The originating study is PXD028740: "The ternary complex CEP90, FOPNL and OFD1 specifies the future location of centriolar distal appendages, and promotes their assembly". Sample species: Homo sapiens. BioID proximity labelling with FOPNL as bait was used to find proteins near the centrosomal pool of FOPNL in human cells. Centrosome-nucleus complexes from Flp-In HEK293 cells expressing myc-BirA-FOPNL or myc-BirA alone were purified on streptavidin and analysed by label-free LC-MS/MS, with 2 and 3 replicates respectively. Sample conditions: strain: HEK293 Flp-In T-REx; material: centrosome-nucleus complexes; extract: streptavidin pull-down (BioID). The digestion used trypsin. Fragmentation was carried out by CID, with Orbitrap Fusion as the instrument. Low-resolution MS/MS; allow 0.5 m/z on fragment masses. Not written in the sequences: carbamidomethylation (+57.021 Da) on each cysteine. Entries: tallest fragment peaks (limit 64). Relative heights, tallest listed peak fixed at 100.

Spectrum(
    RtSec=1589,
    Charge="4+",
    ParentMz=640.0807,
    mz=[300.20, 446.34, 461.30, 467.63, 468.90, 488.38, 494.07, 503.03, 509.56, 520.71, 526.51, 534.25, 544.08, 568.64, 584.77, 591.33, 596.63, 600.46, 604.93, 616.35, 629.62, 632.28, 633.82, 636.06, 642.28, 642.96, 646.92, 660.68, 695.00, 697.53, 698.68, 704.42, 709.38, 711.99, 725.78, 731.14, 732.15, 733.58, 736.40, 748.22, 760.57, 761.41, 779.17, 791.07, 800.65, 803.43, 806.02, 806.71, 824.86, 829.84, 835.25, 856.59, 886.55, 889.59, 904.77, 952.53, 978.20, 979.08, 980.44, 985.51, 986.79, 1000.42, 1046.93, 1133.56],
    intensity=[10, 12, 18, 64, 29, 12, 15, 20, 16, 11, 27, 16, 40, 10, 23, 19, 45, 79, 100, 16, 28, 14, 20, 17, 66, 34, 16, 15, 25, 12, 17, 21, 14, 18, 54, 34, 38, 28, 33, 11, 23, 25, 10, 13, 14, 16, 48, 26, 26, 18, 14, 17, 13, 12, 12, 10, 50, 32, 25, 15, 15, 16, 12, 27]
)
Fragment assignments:
488.38  b_10++
544.08  y_10++
642.28  y_12++
736.40  b_15++
760.57  y_7
806.02  y_23+++
978.20  y_19++
985.51  y_9
1046.93  y_20++
Match: AAPEPHPSTSTAQPVTPKPTSQATR
Posterior probability: 99%
Also possible: n/a
Formula: C109H177N33O38
Monoisotopic mass: 2556.2932 Da
Backbone bonds with an ion: 8 of 24
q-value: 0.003
Protein: Mediator of DNA damage checkpoint protein 1 (MDC1, Q14676)
Residues: 1123-1147
Species: Homo sapiens
Observed mass: 2556.294 Da
Peptide ends: one end was not made by the enzyme
Residues the ladder does not order: P3-P5, P7-S10, T11-Q13, P14-V15, P17-K18, P19-R25